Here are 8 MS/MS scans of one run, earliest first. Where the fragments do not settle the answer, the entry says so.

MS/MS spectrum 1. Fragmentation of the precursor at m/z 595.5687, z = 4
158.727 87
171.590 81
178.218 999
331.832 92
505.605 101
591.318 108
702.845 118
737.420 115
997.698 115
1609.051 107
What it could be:
- K[+114.0429]PKAVVTHSSGNHGQALTYAAK 0.35
- KPK[+114.0429]AVVTHSSGNHGQALTYAAK 0.20
Same sequence; the site is what is uncertain.
Measured neutral mass: 2378.246 Da
Identified fragments for the first candidate:
158.727 87 unassigned
171.590 81 unassigned
178.218 999 unassigned
331.832 92 unassigned
505.605 101 b14(3+)
591.318 108 precursor-NH3(4+)
702.845 118 y14(2+)
737.420 115 y7
997.698 115 unassigned
1609.051 107 unassigned

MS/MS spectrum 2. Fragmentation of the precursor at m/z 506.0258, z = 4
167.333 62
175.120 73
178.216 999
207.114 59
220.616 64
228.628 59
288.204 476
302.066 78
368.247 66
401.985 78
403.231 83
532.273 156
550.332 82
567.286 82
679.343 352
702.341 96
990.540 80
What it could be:
- GKTPALK[+114.0429]YQQLFEDIR 0.50
- GK[+114.0429]TPALKYQQLFEDIR 0.40
Same sequence; the site is what is uncertain.
Measured neutral mass: 2020.074 Da
Identified fragments for the first candidate:
167.333 62 unassigned
175.120 73 y1
178.216 999 unassigned
207.114 59 unassigned
220.616 64 unassigned
228.628 59 unassigned
288.204 476 y2
302.066 78 unassigned
368.247 66 unassigned
401.985 78 unassigned
403.231 83 y3
532.273 156 y4
550.332 82 b6-H2O
567.286 82 unassigned
679.343 352 y5
702.341 96 unassigned
990.540 80 unassigned

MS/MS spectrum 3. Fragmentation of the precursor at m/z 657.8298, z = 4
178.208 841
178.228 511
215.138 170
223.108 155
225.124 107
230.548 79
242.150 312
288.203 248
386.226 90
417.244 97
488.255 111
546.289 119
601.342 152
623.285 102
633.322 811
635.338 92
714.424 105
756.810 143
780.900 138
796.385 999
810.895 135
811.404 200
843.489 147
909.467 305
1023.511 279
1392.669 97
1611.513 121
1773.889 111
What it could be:
- LQTMKEELDFQK[+114.0429]NIYSEELR 0.65
- LQTMK[+114.0429]EELDFQKNIYSEELR 0.25
Same sequence; the site is what is uncertain.
Measured neutral mass: 2627.290 Da
Identified fragments for the first candidate:
178.208 841 unassigned
178.228 511 unassigned
215.138 170 unassigned
223.108 155 unassigned
225.124 107 b2-NH3
230.548 79 unassigned
242.150 312 b2
288.203 248 y2
386.226 90 unassigned
417.244 97 y3
488.255 111 unassigned
546.289 119 y4
601.342 152 unassigned
623.285 102 unassigned
633.322 811 y5
635.338 92 unassigned
714.424 105 unassigned
756.810 143 unassigned
780.900 138 unassigned
796.385 999 y6
810.895 135 unassigned
811.404 200 unassigned
843.489 147 unassigned
909.467 305 y7
1023.511 279 y8
1392.669 97 unassigned
1611.513 121 unassigned
1773.889 111 unassigned

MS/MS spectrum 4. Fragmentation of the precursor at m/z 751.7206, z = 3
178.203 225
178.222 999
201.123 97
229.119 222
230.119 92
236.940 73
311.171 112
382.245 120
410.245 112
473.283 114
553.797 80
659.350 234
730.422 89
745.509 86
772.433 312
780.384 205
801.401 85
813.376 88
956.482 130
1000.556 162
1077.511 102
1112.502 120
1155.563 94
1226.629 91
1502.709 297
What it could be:
- EVIPVNVPEAQEEMK[+114.0429]EVAK 0.80
- EVIPVNVPEAQEEMKEVAK[+114.0429] 0.10
Same sequence; the site is what is uncertain.
Measured neutral mass: 2252.140 Da
Identified fragments for the first candidate:
178.203 225 unassigned
178.222 999 unassigned
201.123 97 a2
229.119 222 b2
230.119 92 unassigned
236.940 73 unassigned
311.171 112 internal PVN
382.245 120 unassigned
410.245 112 unassigned
473.283 114 unassigned
553.797 80 unassigned
659.350 234 unassigned
730.422 89 unassigned
745.509 86 unassigned
772.433 312 unassigned
780.384 205 unassigned
801.401 85 y13(2+)
813.376 88 unassigned
956.482 130 y16(2+)
1000.556 162 unassigned
1077.511 102 y8
1112.502 120 unassigned
1155.563 94 unassigned
1226.629 91 unassigned
1502.709 297 y12

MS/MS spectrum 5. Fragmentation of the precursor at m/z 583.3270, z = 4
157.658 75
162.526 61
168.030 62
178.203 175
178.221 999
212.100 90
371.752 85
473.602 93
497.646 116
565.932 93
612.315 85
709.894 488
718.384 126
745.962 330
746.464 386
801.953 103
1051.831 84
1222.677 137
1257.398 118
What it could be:
- VSSQNLVAIPVYVK[+114.0429]HSISFK 0.60
Measured neutral mass: 2329.279 Da
Identified fragments:
157.658 75 unassigned
162.526 61 unassigned
168.030 62 unassigned
178.203 175 unassigned
178.221 999 unassigned
212.100 90 unassigned
371.752 85 unassigned
473.602 93 y11(3+)
497.646 116 unassigned
565.932 93 unassigned
612.315 85 unassigned
709.894 488 y11(2+)
718.384 126 y6
745.962 330 unassigned
746.464 386 unassigned
801.953 103 y13(2+)
1051.831 84 unassigned
1222.677 137 y9
1257.398 118 unassigned

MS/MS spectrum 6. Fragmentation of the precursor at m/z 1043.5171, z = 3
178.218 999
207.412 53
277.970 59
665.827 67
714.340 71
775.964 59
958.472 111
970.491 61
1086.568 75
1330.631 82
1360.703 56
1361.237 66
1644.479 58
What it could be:
- SINKLDSPDPFK[+114.0429]LNDPFQPFPGNDSPK 0.50
- SINK[+114.0429]LDSPDPFKLNDPFQPFPGNDSPK 0.10
Same sequence; the site is what is uncertain.
Measured neutral mass: 3127.529 Da
Identified fragments for the first candidate:
178.218 999 unassigned
207.412 53 unassigned
277.970 59 unassigned
665.827 67 y12(2+)
714.340 71 y7
775.964 59 unassigned
958.472 111 y9
970.491 61 b9
1086.568 75 unassigned
1330.631 82 y12
1360.703 56 unassigned
1361.237 66 unassigned
1644.479 58 unassigned

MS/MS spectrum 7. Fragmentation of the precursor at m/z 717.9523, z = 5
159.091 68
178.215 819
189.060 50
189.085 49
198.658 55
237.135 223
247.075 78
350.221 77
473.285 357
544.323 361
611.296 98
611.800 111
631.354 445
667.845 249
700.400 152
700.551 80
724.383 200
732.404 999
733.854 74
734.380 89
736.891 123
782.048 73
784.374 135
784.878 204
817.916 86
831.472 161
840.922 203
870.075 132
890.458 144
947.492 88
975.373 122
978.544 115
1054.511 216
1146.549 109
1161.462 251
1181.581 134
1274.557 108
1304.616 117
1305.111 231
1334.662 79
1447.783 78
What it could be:
- VHLAEK[+114.0429]GDGAELIWDKDDPSAMDFVTSAANLR 0.90
PTMs: a diglycine remnant of ubiquitin on K6
Measured neutral mass: 3584.725 Da
Identified fragments:
159.091 68 imm(W)
178.215 819 unassigned
189.060 50 unassigned
189.085 49 unassigned
198.658 55 unassigned
237.135 223 b2
247.075 78 internal MD
350.221 77 b3
473.285 357 y4
544.323 361 y5
611.296 98 b11(2+)
611.800 111 b11(2+)+i
631.354 445 y6
667.845 249 b12(2+)
700.400 152 unassigned
700.551 80 unassigned
724.383 200 b13(2+)
732.404 999 y7
733.854 74 unassigned
734.380 89 unassigned
736.891 123 unassigned
782.048 73 unassigned
784.374 135 unassigned
784.878 204 unassigned
817.916 86 unassigned
831.472 161 y8
840.922 203 unassigned
870.075 132 b23(3+)
890.458 144 unassigned
947.492 88 unassigned
975.373 122 unassigned
978.544 115 y9
1054.511 216 unassigned
1146.549 109 unassigned
1161.462 251 unassigned
1181.581 134 b21(2+)
1274.557 108 unassigned
1304.616 117 b23(2+)
1305.111 231 b23(2+)+i
1334.662 79 unassigned
1447.783 78 unassigned

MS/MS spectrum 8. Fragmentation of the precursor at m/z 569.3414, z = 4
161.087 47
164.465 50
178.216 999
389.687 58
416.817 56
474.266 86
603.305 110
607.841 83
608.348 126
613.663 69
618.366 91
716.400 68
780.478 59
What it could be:
- K[+114.0429]LGEKILPEIIPILEEGLR 0.40
- KLGEK[+114.0429]ILPEIIPILEEGLR 0.20
Same sequence; the site is what is uncertain.
Measured neutral mass: 2273.336 Da
Identified fragments for the first candidate:
161.087 47 unassigned
164.465 50 unassigned
178.216 999 unassigned
389.687 58 unassigned
416.817 56 unassigned
474.266 86 y4
603.305 110 y5
607.841 83 unassigned
608.348 126 unassigned
613.663 69 unassigned
618.366 91 b10(2+)
716.400 68 y6
780.478 59 unassigned

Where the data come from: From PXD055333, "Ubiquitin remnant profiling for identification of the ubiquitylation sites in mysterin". Organism: Homo sapiens. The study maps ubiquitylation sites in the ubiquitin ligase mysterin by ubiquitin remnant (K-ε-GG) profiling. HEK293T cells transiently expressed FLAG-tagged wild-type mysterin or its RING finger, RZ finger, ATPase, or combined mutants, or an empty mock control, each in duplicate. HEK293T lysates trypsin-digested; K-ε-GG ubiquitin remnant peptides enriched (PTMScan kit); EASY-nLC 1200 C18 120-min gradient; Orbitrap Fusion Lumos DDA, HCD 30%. Conditions of this sample: strain: HEK293T; material: cells; genotype: mysterin RING finger mutant (H4014N) overexpression; extract: K-ε-GG ubiquitin remnant peptide enrichment. Digestion of the proteins employed trypsin. Fragmentation was carried out by HCD, with Orbitrap Fusion Lumos as the instrument.